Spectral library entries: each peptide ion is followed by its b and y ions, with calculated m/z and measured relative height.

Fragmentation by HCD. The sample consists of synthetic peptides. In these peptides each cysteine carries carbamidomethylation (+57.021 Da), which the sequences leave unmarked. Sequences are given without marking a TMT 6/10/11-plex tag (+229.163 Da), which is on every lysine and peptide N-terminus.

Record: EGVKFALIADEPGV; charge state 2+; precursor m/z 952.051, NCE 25
175.108	1	y2
272.160	26	y3
359.213	2	b1
401.203	2	y4
515.303	1	b3
587.267	2	y6
602.379	5	b7++
658.921	15	b8++
694.439	10	b9++
700.351	1	y7
751.953	42	b10++
816.474	100	b11++
865.000	7	b12++
872.561	1	b4
893.511	7	b13++
1019.629	1	b5
1090.666	2	b6
1203.750	3	b7
1316.834	4	b8
1387.871	2	b9
1502.898	3	b10
1631.941	6	b11

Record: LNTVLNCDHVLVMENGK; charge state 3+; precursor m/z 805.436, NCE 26
343.254	37	b1
376.276	100	y1
433.297	25	y2
547.340	25	y3
558.345	19	b3
628.355	7	y9++
648.832	87	b9++
657.413	27	b4
676.383	34	y4
698.366	37	b10++
754.908	28	b11++
770.497	26	b5
807.423	49	y5
884.540	14	b6
906.492	44	y6
1019.576	49	y7
1044.571	23	b7
1118.644	14	y8
1159.598	51	b8

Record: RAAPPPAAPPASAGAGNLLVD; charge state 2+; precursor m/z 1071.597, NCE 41
233.113	6	y2
386.271	40	b1
457.308	28	b2
528.346	54	b3
578.345	4	b10++
613.864	14	b11++
625.398	11	b4
657.380	15	b12++
692.899	8	b13++
721.409	17	b14++
756.928	8	b15++
785.439	9	b16++
819.504	3	b6
842.460	11	b17++
890.541	37	b7
961.578	100	b8
1058.631	2	b9
1181.616	2	y13
1226.721	5	b11
1313.753	2	b12
1384.790	2	b13
1441.811	2	b14

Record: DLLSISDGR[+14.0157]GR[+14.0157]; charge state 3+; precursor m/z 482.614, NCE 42
189.135	17	y1
237.151	100	y4++
246.156	13	y2
294.664	16	y5++
338.180	4	y6++
345.197	42	b1
394.722	2	y7++
438.238	5	y8++
458.281	46	b2
473.294	5	y4
494.780	4	y9++
551.322	7	y10++
571.365	28	b3
588.321	1	y5
658.397	30	b4
675.353	2	y6
771.481	2	b5
973.540	3	b7